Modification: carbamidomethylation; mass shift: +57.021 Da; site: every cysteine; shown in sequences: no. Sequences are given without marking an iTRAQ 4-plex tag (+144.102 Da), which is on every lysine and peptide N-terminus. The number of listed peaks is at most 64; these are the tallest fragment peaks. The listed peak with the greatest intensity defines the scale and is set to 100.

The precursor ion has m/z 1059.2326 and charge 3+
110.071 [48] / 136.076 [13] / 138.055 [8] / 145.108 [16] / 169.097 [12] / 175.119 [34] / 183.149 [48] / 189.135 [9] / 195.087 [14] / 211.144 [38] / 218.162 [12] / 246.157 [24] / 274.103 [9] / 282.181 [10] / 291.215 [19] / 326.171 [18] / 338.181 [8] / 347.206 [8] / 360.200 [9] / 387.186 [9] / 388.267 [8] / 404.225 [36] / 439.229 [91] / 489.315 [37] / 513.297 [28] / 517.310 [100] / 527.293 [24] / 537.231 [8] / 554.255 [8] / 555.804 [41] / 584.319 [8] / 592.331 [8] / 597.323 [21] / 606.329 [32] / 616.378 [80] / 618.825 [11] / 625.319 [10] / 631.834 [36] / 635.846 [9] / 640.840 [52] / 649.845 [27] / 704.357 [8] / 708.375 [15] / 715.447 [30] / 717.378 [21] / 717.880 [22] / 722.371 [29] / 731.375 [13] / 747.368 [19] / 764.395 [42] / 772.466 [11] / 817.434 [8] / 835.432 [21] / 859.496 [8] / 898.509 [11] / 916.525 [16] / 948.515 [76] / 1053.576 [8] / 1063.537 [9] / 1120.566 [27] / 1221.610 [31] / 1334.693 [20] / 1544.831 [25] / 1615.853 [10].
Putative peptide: TTGLVVGSGHGTSYVAPIITGDLAPIDTYR
P(correct): 99%
Modified residues: only the fixed ones
Theoretical neutral mass: 3174.6683 Da
Precursor error: +2.4 ppm
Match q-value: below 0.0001
Species: Mus musculus
Measured neutral mass: 3174.676 Da
Peaks accounted for: 517.310 is b4, 439.229 is y3, 616.378 is b5, 948.515 is y8, 640.840 is b13-H2O²⁺, 110.071 is Imm-H, 183.149 is PI-CO internal, 764.395 is y6, 555.804 is b11²⁺, 211.144 is PI internal, 489.315 is a4, 404.225 is b3, 175.119 is y1, 606.329 is b12²⁺, 1221.610 is y11, 715.447 is b6, 722.371 is b14-H2O²⁺, 649.845 is b13²⁺, 1120.566 is y10, 1544.831 is y14, 527.293 is b10²⁺, 246.157 is b1, 597.323 is b12-H2O²⁺, 835.432 is y7, 1334.693 is y12, 747.368 is y6-NH3, 326.171 is PID internal, 916.525 is b9, 145.108 is whole tag, 195.087 is GH internal, 136.076 is Imm-Y, 731.375 is b14²⁺, 169.097 is AP internal, 218.162 is a1, 898.509 is b9-H2O, 772.466 is b7, 1615.853 is y15, 282.181 is API internal, 387.186 is ITGD internal, 1063.537 is y9, 274.103 is TGD internal, 554.255 is y4, 859.496 is b8, 1053.576 is b10, 338.181 is y2, 537.231 is y4-NH3, 347.206 is b2

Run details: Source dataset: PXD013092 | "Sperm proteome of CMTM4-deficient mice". organism=Mus musculus. Conditions of this sample: material: sperm; itraq mix: Cmtm4 knockout and wild type. Digested with trypsin. Instrument used: Q Exactive.